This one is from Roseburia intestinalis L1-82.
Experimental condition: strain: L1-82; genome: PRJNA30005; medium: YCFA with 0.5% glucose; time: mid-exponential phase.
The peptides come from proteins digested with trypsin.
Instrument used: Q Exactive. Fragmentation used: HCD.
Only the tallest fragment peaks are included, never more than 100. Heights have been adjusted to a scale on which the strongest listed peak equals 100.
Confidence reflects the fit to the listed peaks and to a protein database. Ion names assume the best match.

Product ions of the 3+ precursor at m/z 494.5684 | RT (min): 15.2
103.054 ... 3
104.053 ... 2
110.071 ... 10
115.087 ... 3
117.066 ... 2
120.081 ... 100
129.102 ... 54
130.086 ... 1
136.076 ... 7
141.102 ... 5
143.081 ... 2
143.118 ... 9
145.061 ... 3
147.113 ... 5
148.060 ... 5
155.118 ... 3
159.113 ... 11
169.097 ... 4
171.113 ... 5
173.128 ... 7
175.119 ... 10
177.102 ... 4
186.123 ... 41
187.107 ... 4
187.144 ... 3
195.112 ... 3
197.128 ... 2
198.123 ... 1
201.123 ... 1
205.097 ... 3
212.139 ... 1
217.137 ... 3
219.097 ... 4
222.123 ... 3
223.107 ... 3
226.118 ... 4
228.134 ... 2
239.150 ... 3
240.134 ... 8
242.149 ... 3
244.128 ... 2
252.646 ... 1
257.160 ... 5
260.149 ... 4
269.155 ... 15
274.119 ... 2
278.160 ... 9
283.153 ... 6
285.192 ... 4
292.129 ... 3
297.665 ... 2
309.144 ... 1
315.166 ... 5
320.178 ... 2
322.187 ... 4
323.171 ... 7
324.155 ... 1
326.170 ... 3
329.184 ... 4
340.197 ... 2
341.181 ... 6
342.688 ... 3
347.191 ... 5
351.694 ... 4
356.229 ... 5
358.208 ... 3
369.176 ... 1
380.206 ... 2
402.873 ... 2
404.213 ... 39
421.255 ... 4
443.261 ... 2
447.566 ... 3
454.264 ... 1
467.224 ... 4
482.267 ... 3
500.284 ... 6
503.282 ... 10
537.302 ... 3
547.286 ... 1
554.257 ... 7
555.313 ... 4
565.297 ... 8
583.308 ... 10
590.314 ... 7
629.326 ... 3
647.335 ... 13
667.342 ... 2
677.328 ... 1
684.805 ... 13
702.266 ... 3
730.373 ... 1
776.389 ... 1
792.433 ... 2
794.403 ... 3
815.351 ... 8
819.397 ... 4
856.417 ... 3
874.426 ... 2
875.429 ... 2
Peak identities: y1 +R = 175.119; y3 +YE = 467.224; y4 +S = 554.257; y5 +I = 667.342; y11^2 = 684.805; b2 +IG = 171.113; b7 = 815.351; a2 = 143.118; imm(Y) = 136.076
Best match: IGEREDDISYER
Estimated confidence: 90%
Runners-up: -
PTMs: none
Chemical formula: C61H96N18O25
Calculated monoisotopic mass: 1480.6794 Da
Precursor mass error: +2.7 ppm
Intensity explained: 10%
Backbone bonds with an ion: 6 of 11
Taxon: Roseburia intestinalis
Measured neutral mass: 1480.683 Da